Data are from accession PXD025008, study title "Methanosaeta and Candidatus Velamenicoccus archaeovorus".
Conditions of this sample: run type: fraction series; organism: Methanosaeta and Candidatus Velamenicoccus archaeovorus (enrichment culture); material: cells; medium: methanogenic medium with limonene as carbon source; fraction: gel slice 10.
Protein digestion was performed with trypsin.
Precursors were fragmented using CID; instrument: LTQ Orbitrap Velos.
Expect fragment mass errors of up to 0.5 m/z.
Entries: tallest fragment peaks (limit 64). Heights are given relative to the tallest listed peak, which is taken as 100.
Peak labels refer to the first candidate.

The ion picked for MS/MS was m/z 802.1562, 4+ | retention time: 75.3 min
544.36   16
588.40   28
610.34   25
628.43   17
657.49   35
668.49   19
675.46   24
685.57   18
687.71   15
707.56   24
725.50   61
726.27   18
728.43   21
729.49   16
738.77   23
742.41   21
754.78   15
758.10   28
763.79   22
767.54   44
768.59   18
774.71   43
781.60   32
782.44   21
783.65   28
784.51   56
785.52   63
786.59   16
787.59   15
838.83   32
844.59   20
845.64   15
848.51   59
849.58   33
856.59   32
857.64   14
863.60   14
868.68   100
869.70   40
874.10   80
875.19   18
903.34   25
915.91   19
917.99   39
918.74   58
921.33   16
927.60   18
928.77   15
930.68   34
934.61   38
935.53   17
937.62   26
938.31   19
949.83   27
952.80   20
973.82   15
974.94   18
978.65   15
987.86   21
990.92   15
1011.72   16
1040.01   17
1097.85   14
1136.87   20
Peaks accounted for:
y6 588.40
y7 +S 675.46
y9 +VE 903.34
y19 2+ 921.33
y20 2+ +G 949.83
y23 2+ +PNY 1136.87
b8 863.60
b9 +A 934.61
b17-H2O 2+ 874.10
b18-H2O 2+ 930.68
b9 M+1 935.53
Possible peptides:
1. DEAFLSSLAPNYGGNLDIIGGVVVESGDGALR, about even, 60%